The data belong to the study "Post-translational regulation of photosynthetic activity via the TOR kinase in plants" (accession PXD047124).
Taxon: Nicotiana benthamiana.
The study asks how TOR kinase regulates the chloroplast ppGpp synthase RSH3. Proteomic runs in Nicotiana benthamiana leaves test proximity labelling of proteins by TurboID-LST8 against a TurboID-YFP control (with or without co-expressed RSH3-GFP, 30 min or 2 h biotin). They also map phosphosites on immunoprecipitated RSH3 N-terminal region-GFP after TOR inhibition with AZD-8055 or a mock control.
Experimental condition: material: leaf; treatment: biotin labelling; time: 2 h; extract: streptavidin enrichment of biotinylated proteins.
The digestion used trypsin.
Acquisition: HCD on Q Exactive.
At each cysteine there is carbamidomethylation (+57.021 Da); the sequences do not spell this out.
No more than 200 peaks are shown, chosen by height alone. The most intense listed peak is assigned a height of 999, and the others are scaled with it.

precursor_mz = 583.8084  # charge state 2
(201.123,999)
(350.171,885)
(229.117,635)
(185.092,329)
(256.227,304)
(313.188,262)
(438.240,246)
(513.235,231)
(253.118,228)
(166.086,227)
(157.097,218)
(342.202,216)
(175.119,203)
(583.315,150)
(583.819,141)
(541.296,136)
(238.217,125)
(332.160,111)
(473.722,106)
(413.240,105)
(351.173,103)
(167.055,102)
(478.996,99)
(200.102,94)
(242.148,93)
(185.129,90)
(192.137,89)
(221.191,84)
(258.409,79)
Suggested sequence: DLLAQLYPSF, probability 99%
Modifications: none
Calculated monoisotopic mass: 1165.6019 Da
Share of listed intensity explained: 74%
Neutral mass: 1165.602 Da
Fragment matches: 201.123 a2; 350.171 y3; 229.117 b2; 185.092 int. PS; 313.188 int. LAQ; 513.235 y4; 253.118 y2; 166.086 y1; 157.097 int. PS-CO; 342.202 b3; 541.296 b5; 332.160 y3-H2O; 413.240 b4; 351.173 y3 M+1; 200.102 int. AQ; 242.148 int. QL; 185.129 int. LA